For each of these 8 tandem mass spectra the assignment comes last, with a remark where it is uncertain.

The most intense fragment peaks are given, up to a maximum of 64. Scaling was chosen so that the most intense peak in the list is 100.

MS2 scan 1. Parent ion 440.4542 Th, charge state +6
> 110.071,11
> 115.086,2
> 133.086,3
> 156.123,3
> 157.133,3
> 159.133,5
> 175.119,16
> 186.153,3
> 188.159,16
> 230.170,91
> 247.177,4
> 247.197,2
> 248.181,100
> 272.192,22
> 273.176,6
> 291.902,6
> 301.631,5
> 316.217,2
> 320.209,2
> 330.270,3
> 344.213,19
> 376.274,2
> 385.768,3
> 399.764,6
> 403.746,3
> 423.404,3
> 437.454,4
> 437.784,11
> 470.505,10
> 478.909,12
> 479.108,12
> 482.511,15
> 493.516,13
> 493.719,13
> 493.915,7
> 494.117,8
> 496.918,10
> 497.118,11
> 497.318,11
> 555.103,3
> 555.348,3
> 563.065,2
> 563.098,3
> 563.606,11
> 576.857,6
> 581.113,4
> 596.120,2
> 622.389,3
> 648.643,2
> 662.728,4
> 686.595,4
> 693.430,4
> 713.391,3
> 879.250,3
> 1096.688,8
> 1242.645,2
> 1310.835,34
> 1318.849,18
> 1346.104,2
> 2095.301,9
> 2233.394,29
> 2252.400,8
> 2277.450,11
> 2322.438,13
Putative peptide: (+229.16)-TLVIK(+229.16)GVRVFDVAVLAPLLR (tentative, 40%); alternatively something else (tentative, 60%)
Annotation:
mz,ion
230.170,whole tag
175.119,y1
2095.301,y17
437.454,prec-H2O^6

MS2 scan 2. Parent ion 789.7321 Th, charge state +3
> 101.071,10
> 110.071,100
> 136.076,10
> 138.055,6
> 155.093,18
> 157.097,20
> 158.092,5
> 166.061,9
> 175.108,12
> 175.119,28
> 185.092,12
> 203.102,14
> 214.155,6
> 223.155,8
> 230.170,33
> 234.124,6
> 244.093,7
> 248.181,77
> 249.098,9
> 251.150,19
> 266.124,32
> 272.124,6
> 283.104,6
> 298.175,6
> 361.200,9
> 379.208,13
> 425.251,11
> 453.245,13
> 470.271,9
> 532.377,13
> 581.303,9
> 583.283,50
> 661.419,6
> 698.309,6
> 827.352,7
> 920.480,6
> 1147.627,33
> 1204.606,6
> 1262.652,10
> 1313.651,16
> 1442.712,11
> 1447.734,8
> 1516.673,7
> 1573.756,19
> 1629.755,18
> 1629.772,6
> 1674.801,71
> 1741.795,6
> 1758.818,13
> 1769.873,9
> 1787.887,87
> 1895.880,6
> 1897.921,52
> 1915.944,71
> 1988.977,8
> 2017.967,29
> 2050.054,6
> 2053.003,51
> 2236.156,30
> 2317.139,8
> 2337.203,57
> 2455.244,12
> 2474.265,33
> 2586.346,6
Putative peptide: unassigned

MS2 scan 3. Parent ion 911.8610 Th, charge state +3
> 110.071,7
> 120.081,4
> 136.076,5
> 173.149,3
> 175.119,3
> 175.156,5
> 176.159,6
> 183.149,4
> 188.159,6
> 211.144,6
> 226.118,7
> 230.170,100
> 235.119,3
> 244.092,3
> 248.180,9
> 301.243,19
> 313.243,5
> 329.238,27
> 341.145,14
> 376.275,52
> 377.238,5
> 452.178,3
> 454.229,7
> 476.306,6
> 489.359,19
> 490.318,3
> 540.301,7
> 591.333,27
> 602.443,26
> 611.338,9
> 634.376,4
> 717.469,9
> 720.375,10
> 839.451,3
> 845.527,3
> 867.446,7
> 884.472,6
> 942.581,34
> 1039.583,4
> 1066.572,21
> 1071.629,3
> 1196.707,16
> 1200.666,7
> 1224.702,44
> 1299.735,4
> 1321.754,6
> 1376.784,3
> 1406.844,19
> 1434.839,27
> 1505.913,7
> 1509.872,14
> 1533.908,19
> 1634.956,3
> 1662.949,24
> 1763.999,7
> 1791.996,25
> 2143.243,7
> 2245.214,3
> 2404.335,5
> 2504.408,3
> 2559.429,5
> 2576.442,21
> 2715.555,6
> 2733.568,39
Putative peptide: not identified

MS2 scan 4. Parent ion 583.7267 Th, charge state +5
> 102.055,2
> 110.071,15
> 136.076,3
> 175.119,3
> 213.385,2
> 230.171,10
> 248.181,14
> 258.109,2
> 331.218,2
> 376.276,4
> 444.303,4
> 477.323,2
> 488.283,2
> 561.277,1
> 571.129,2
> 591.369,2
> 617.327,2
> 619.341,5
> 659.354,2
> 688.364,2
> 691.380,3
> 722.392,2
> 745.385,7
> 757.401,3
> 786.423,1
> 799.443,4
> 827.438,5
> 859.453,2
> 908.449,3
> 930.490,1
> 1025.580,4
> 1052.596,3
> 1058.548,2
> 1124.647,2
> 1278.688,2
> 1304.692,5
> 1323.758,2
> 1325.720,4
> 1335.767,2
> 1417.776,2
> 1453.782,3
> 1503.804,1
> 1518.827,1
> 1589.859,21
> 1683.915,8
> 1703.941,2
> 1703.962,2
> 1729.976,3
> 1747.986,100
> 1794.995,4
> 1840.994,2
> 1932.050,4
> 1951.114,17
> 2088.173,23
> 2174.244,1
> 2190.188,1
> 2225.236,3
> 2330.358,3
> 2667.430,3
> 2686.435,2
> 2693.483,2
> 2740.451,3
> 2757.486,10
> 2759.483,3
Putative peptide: unassigned

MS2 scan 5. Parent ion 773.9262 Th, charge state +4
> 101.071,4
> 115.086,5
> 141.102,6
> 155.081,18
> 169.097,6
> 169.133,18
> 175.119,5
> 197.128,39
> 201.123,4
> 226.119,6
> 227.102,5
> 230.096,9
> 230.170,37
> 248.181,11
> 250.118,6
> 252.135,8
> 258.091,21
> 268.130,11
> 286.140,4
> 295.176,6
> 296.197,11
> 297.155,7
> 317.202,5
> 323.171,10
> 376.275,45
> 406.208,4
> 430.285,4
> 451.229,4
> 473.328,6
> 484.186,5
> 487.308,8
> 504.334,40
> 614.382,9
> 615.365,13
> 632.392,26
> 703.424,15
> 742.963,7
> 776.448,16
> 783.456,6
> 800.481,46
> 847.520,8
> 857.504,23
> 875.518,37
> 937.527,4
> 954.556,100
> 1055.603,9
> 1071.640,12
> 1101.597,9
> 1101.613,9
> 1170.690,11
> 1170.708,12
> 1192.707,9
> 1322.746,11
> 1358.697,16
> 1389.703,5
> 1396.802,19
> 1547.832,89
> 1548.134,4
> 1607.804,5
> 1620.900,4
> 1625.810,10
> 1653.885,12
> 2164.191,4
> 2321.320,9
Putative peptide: none found

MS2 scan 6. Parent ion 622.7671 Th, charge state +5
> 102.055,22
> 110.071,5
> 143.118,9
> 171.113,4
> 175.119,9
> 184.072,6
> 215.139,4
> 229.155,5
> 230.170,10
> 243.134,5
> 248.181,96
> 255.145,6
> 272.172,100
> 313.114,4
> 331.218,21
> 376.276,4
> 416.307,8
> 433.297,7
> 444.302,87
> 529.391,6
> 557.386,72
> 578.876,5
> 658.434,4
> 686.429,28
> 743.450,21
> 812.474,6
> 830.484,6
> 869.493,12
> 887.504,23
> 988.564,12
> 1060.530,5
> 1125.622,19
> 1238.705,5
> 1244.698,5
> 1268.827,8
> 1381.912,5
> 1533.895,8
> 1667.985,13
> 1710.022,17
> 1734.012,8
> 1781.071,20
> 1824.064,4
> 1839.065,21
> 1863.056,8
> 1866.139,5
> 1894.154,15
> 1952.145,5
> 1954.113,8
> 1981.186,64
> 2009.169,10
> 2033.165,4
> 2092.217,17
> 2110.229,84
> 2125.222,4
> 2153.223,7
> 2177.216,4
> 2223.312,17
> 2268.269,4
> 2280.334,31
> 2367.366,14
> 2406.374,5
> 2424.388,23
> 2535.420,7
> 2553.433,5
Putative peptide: unidentified

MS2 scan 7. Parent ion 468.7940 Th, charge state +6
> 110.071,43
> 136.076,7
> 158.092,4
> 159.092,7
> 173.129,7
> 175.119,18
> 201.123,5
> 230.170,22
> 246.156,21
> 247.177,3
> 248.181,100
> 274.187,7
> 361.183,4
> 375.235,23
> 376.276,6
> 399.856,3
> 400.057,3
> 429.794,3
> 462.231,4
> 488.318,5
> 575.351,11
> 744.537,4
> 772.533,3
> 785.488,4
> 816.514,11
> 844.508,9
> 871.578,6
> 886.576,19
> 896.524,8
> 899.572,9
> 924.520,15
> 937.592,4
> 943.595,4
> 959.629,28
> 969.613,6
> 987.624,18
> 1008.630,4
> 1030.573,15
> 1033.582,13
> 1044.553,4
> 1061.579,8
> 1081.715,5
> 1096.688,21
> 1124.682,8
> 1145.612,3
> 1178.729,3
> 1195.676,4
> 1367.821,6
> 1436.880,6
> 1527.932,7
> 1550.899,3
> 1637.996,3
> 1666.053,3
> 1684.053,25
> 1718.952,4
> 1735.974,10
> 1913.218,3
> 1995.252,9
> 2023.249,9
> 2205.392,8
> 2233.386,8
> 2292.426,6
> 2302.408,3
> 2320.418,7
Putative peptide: (+229.16)-K(+229.16)VLLLK(+229.16)EDHEGLGISITVR (fair, 75%); alternatively something else (speculative, 25%)
Annotation:
mz,ion
110.071,imm H
375.235,y3
230.170,whole tag
175.119,y1
575.351,y5
2205.392,a14
2233.386,b14
274.187,y2
2320.418,b15
2292.426,a15
488.318,y4
158.092,y1-NH3
2302.408,b15-H2O

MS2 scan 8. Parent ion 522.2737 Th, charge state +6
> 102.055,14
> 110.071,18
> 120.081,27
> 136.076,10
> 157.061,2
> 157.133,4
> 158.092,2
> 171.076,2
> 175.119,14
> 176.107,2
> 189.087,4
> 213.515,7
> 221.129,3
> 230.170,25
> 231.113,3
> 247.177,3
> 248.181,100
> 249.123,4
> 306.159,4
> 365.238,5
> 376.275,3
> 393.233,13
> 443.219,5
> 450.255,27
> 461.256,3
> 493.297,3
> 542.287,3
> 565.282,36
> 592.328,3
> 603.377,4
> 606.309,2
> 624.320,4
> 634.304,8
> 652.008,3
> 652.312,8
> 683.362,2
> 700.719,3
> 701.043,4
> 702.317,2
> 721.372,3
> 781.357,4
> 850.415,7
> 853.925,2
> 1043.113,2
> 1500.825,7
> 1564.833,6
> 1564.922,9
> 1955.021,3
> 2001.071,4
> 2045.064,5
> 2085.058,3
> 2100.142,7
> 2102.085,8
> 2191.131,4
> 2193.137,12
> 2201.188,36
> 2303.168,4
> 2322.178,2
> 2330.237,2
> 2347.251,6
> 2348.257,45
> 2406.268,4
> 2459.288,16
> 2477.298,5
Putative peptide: none found

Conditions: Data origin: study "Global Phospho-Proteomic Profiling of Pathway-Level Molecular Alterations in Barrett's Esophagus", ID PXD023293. The analysed material came from Homo sapiens. Proteins were cut into peptides with trypsin. MS instrument: Q Exactive HF-X. The software merged each recognised isotope cluster into one peak at charge 1.